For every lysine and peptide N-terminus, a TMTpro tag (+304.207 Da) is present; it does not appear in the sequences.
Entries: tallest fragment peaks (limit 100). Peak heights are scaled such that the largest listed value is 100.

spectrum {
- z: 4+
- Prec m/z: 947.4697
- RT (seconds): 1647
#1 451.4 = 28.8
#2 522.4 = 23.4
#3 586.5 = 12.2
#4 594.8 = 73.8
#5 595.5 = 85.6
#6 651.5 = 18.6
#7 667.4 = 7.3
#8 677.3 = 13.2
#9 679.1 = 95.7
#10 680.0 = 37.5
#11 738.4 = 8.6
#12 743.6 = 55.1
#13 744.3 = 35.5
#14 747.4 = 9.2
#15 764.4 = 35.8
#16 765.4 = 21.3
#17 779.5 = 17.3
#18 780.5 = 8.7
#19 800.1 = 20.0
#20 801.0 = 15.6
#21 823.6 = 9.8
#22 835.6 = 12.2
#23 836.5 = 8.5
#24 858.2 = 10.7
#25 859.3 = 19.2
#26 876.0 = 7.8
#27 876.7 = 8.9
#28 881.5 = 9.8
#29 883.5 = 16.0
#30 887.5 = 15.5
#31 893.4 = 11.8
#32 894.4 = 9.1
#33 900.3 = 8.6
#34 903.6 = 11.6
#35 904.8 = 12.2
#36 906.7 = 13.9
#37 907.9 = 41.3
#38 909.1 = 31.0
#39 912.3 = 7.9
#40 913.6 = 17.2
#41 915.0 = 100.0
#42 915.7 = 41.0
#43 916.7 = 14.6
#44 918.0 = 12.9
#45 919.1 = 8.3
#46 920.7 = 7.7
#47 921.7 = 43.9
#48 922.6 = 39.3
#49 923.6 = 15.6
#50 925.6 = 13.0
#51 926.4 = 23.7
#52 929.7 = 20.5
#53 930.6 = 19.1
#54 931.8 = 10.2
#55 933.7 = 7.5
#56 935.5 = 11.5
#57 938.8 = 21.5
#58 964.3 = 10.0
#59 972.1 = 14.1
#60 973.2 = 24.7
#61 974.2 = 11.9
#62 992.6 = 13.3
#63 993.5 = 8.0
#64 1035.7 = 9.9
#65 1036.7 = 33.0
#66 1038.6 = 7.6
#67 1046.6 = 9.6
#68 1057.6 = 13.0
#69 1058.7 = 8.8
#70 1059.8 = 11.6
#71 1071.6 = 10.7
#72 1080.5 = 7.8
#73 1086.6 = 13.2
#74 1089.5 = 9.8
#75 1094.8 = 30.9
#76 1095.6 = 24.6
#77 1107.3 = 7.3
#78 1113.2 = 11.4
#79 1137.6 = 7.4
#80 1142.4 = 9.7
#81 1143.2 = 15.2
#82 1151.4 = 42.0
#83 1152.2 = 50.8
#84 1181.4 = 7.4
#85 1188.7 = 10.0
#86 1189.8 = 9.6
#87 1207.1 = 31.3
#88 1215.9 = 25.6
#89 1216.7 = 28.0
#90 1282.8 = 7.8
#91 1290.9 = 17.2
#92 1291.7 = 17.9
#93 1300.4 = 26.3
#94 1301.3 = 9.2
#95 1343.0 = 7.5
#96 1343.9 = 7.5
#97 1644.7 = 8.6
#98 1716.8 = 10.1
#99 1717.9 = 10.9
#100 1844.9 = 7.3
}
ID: GEGESPPVN[+0.9840]GTDEAAGATGDAIEPAPPSQGAEAK
Conf.: 0.70
Could also be: GEGESPPVNGTDEAAGATGDAIEPAPPSQGAEAK picked at isotope +1, 0.05
A deamidated peptide is hard to tell from a heavier isotope of the unmodified one.
Measured neutral mass: 3785.850 Da
What each peak is under the best match: y1 at 451.4, y2 at 522.4, y9^2 at 594.8, y3 at 651.5, b4 at 677.3, y11^2 at 679.1, y12^2 at 743.6, b5 at 764.4, b5 iso1 at 765.4, y5 at 779.5, y5 iso1 at 780.5, y13^2 at 800.1, y14^2 at 835.6, y6 at 907.9, y16^2 at 921.7, y17^2 at 972.1, b8 at 1057.6, b8 iso1 at 1058.7, b20^2 at 1059.8, y20^2 at 1071.6, b21^2 at 1094.8, y21^2 at 1107.3, b22^2 at 1151.4, y9 at 1188.7, b23-18^2 at 1207.1, b25^2 at 1300.4, b15 at 1716.8, b15 iso1 at 1717.9, b17 at 1844.9

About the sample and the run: Source organism: Homo sapiens. Experimental condition: strain: HEK293T; material: cultured cells; extract: AHA-labelled newly synthesized proteins, streptavidin enrichment. Digestion was done with trypsin. These are CID spectra acquired on Orbitrap Fusion Lumos. Fragment masses are of low resolution, good to about 0.5 m/z.